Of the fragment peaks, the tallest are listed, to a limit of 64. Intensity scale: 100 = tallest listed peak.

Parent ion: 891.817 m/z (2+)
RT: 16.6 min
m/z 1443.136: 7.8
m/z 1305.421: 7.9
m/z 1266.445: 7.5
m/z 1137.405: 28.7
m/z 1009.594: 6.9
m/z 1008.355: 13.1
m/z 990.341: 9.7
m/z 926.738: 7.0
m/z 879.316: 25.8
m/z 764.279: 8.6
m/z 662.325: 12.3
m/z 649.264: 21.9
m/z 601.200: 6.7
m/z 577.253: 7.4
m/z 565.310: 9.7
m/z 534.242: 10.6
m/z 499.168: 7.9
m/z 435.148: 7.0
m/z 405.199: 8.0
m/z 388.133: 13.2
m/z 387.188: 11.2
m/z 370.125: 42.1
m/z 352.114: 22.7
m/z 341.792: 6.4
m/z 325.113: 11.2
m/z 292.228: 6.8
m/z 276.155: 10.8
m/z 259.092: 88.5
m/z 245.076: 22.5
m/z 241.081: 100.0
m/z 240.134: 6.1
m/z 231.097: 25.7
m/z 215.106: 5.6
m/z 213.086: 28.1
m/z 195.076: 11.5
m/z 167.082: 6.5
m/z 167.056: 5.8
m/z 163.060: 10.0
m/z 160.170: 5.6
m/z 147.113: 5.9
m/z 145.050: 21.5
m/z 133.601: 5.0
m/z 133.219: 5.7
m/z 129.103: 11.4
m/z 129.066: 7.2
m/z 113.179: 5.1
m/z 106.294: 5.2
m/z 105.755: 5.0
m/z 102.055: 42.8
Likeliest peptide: EEEEEEEDDDEEEK (prob. 0.99)
Molecular formula: C68H99N15O41
Calculated mass: 1781.6123 Da
Share of listed intensity explained: 66%
Protein's organism: Homo sapiens
Precursor neutral mass: 1781.619 Da
Order not fixed by the main ion series: none
Peak annotations: 102.055: a1, 129.103: y1-H2O, 147.113: y1, 231.097: a2, 241.081: b2-H2O, 245.076: int. ED, 259.092: b2, 276.155: y2, 370.125: b3-H2O, 387.188: y3-H2O, 388.133: b3, 405.199: y3, 499.168: b4-H2O, 534.242: y4, 649.264: y5, 879.316: y7, 990.341: y8-H2O, 1008.355: y8, 1137.405: y9, 1266.445: y10

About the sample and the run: Sample species: Homo sapiens. Sample conditions: material: breast tumour tissue (FFPE) spiked with super-SILAC mix. Digest: trypsin. The spectra were recorded with HCD fragmentation.